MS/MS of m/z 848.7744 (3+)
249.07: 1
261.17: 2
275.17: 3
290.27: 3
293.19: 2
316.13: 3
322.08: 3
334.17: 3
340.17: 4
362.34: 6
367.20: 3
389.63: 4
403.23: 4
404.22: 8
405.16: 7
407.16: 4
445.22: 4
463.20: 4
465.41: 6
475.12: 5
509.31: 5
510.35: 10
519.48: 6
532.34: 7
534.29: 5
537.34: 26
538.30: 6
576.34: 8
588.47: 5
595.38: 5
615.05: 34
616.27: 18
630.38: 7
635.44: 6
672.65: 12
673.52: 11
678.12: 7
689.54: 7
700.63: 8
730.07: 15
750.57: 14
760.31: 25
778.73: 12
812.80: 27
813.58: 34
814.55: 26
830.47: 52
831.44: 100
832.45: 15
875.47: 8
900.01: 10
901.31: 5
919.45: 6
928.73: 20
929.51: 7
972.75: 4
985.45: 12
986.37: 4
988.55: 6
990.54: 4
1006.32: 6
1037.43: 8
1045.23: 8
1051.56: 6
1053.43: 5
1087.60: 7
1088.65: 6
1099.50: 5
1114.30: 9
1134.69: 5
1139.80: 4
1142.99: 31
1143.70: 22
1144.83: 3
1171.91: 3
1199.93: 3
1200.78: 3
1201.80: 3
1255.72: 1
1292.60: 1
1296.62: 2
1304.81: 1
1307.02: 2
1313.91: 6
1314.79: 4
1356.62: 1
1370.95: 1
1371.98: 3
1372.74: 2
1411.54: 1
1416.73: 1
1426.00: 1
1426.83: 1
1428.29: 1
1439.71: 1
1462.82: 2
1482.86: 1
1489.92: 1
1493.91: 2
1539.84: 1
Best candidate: FISDLLWLVLIH[Carbamidomethyl]PENFTC[Carbamidomethyl]NR
Match confidence: highly likely
Next best: none in contention
Chemical formula: C118H178N30O31S
Precursor error: +0.7 ppm
Protein: SWI/SNF chromatin-remodeling complex subunit SWI1 (SWI1, P09547)
Location: 947-966
Order not fixed by the main ion series: F1-I2, S3-D4, P13-R20
Matched peaks: 261.17 (b2) | 445.22 (b4-H2O) | 463.20 (b4) | 576.34 (b5) | 672.65 (y10²⁺) | 689.54 (b6) | 778.73 (y12²⁺) | 875.47 (b7) | 928.73 (y14²⁺) | 985.45 (y15²⁺) | 988.55 (b8) | 1037.43 (y8) | 1087.60 (b9) | 1142.99 (y18²⁺) | 1200.78 (b10) | 1201.80 (b10 13C) | 1313.91 (b11) | 1314.79 (b11 13C)

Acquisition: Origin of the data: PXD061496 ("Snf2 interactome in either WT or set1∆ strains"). Species: Saccharomyces cerevisiae. Recorded for this sample: material: Snf2-GFP affinity purification; extract: GFP nanobody pull-down, in-gel trypsin digest. The sample was digested using trypsin. Acquired on Orbitrap Fusion. Low-resolution MS/MS; allow 0.5 m/z on fragment masses.